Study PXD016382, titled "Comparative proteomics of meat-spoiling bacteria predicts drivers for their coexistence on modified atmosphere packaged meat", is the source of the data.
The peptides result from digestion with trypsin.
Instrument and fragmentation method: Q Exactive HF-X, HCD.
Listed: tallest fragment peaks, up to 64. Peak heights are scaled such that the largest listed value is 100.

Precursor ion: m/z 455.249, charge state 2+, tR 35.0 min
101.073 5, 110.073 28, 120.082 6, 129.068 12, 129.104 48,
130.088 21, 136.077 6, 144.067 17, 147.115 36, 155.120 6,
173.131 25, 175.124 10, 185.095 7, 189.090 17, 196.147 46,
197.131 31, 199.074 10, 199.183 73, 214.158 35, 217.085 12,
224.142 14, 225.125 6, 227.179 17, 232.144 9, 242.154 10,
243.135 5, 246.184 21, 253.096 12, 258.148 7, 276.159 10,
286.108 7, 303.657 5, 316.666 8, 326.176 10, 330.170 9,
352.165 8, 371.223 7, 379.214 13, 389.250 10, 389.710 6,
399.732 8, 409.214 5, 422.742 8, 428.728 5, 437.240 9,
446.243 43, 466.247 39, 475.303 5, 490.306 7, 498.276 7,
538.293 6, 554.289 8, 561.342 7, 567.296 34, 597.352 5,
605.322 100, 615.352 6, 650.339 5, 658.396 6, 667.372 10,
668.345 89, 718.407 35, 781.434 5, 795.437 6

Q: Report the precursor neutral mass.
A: The m/z less the proton mass (1.00728), all multiplied by 2, is 908.483 Da.

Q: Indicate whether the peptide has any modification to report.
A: No reportable modification.

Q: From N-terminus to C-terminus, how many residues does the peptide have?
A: Residue count: 8.

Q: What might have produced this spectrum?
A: QITTSFGR - 99%

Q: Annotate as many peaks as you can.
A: y(1) at 175.124, y(2) at 232.144, y(3) at 379.214, y(4) at 466.247, y(5) at 567.296, y(6) at 668.345, y(7) at 781.434, b(2) at 242.154, y(6)-H2O at 650.339, b(2)-H2O at 224.142, b(2)-NH3 at 225.125, b(3)-NH3 at 326.176, a(1) at 101.073, a(2) at 214.158, p-H2O 2+ at 446.243, immonium F at 120.082

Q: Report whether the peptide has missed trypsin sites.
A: No.

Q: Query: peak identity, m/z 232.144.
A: m/z 232.144: y(2), the last 2 residues (GR), charge 1+.

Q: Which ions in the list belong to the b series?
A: b2.

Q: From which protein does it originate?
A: Uncharacterized protein (CKN69_10410, A0A2R8A0H0, Carnobacterium divergens), residues 32 to 39.